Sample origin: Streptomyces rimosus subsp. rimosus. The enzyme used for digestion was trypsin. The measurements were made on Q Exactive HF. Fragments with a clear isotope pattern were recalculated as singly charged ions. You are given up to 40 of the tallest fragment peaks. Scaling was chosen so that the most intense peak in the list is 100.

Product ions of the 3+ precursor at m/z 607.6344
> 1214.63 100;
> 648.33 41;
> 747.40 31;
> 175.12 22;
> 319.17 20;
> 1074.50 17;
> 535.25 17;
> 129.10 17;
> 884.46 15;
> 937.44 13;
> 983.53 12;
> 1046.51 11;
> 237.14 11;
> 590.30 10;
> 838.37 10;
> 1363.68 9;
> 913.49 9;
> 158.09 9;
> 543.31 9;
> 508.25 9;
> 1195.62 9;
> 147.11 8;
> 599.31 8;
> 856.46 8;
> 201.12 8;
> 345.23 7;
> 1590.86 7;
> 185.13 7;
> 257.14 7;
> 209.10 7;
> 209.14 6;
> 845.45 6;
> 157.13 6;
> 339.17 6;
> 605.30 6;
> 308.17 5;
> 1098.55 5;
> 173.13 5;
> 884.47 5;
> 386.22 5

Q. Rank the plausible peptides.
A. LSEQHQDVHVLTDGSR (confident)

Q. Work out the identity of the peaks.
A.
mz,ion
158.09,y1-NH3
173.13,a2
175.12,y1
201.12,b2
209.14,internal-VH-CO
237.14,internal-VH
319.17,y3
535.25,y5
605.30,y11-NH3(2+)
648.33,y6
747.40,y7
838.37,b7
884.46,y8
937.44,b8
983.53,y9
1046.51,a9
1074.50,b9
1098.55,y10
1363.68,y12

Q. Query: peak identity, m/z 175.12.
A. The signal at m/z 175.12 is annotated y1: the last residue (R), charge 1+.

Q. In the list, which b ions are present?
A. b2, b7, b8 and b9.